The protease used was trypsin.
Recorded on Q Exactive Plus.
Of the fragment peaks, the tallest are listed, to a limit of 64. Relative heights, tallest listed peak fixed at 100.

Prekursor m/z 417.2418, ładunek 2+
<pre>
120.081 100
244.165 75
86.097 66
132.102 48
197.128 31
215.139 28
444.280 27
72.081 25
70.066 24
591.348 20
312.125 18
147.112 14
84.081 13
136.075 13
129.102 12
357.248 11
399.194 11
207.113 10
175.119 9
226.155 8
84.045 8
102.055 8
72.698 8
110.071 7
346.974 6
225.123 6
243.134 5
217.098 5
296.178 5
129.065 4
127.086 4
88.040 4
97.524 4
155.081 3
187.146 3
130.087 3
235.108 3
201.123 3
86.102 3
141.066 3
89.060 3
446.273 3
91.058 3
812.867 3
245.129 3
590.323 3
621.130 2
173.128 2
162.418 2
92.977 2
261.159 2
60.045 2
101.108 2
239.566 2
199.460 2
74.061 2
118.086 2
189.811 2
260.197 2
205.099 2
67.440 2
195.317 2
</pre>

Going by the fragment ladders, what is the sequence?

Precursor m/z = 417.2418, charge = 2+, neutral mass = 832.469 Da.

y series read C-terminus first; origin at water plus a proton (19.018):
y1 147.112: +128.094 = K
y2 244.165: +97.053 = P
y3 357.248: +113.083 = L/I
y4 444.280: +87.032 = S
y5 591.348: +147.068 = F
Between the last y ion and the whole peptide (MH+): 242.13 = possibly E + L/I, or K + N (order not shown)

The b-ion series, read from the N-terminus, with a start of 1.007 (one proton):
b2 243.134: +242.127 = possibly E + L/I, or K + N (order not shown)
b(n) 590.323: +347.189 = residues not identified by this step
End of the b ladder to MH+ - H2O: 225.14 = possibly K + P (order not shown)

The steps fix [242.127]FSLPK, where a mass stands for residues that they leave open. Mass does not tell L from I, so L stands for either.

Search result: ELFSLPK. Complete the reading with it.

- EL: calculated 242.127, observed 242.127
The peptide's calculated mass is 832.469 Da.

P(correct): 99%
Peak annotations: [(60.045, "immonium S"), (70.066, "immonium P"), (84.045, "immonium E-H2O"), (84.081, "immonium K-NH3"), (86.097, "immonium L/I"), (101.108, "immonium K"), (102.055, "a1+"), (120.081, "immonium F"), (129.102, "y1-H2O+"), (130.087, "y1-NH3+"), (147.112, "y1+"), (173.128, "SL-CO internal"), (201.123, "SL internal"), (207.113, "FS-CO internal"), (215.139, "a2+"), (217.098, "FS-H2O internal"), (225.123, "b2-H2O+"), (226.155, "y2-H2O+"), (235.108, "FS internal"), (243.134, "b2+"), (244.165, "y2+"), (261.159, "LF internal"), (296.178, "y5++"), (357.248, "y3+"), (444.280, "y4+"), (590.323, "b5+"), (591.348, "y5+")]